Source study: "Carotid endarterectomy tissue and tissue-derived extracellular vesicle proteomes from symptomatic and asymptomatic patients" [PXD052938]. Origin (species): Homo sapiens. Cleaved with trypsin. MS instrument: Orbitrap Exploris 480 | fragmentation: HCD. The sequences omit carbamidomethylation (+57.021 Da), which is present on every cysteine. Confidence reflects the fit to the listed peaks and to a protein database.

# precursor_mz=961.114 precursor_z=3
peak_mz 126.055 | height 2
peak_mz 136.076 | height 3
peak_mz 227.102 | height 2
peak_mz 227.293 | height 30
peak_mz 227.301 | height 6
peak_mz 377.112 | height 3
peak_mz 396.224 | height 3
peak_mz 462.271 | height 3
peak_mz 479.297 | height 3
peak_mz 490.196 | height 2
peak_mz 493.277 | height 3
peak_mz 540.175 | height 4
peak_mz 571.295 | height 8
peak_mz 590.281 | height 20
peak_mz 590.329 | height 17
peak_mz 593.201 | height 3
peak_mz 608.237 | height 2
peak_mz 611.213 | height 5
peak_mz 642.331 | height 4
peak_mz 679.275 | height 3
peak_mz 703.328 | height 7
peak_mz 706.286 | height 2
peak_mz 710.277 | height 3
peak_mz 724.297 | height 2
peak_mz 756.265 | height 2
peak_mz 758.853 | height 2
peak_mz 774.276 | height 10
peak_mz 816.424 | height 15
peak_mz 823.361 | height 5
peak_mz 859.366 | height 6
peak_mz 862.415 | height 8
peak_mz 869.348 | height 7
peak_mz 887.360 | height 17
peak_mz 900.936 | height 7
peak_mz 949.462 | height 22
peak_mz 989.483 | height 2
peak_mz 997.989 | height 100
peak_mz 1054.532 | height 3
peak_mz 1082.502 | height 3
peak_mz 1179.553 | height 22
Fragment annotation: imm. Y at 136.076, internal-PE at 227.102, b4 at 377.112, internal-PGLQ at 396.224, internal-PPPGL at 462.271, internal-PPGLQ at 493.277, b5 at 540.175, y5 at 571.295, y11++ at 590.281, internal-PPPGLQ at 590.329, b6-H2O at 593.201, b6 at 611.213, y6 at 642.331, y13++ at 703.328, b7-CH4SO at 710.277, b7-H2O at 756.265, b7 at 774.276, b8-CH4SO at 823.361, a8 at 859.366, y8 at 862.415, b8-H2O at 869.348, b8 at 887.360, y17++ at 900.936, y18++ at 949.462, y19-NH3++ at 989.483, y19++ at 997.989, y20++ at 1054.532, y10 at 1082.502, y11 at 1179.553
Putative IDs:
1. GGM(ox)DYAYIPPPGLQPEPGYGYAPNQGR, probability 0.99
Chemical formula: C130H185N33O40S; Calculated monoisotopic mass: 2880.3177 Da; Share of listed intensity explained: 81%; Bonds covered: 13 of 26; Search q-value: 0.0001; From protein: Lipoma-preferred partner (LPP, Q93052)